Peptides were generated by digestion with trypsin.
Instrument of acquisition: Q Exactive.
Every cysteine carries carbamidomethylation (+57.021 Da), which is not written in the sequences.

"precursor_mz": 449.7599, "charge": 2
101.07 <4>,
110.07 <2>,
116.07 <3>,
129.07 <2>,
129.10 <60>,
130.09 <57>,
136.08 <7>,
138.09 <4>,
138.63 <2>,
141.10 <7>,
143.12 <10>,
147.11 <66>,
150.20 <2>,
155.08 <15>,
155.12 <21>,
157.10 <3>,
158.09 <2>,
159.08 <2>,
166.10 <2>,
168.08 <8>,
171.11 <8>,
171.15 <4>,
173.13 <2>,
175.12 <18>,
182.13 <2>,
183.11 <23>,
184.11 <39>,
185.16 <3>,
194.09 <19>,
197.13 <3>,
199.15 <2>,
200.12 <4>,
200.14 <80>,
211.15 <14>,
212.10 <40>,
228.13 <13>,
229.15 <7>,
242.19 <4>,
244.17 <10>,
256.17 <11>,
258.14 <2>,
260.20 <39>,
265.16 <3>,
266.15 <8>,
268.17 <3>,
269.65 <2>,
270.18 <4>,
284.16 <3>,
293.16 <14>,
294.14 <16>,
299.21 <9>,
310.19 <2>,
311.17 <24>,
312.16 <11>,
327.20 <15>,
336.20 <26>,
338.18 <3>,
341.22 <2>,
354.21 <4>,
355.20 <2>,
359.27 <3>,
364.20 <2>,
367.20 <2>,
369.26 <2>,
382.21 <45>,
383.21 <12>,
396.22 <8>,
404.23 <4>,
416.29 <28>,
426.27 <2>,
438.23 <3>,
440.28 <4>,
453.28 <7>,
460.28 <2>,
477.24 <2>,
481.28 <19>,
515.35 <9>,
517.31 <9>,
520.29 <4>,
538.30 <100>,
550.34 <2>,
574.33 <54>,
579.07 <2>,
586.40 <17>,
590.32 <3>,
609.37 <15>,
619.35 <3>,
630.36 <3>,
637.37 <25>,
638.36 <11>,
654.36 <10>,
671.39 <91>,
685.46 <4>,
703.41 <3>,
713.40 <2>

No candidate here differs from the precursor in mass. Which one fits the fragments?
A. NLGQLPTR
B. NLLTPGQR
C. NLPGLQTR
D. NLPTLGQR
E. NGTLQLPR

NLPGLQTR, labeled C.

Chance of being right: 99%
Annotated peaks:
- y6, 671.39
- a2, 200.14
- y5, 574.33
- b4, 382.21
- y6 2+, 336.20
- y1, 175.12
- b2, 228.13
- y6-NH3, 654.36
- y4, 517.31
- internal-PGLQ, 396.22
- y3, 404.23
- a4, 354.21
- immonium Q, 101.07
- internal-LPG, 268.17
- b4-H2O, 364.20
- y1-NH3, 158.09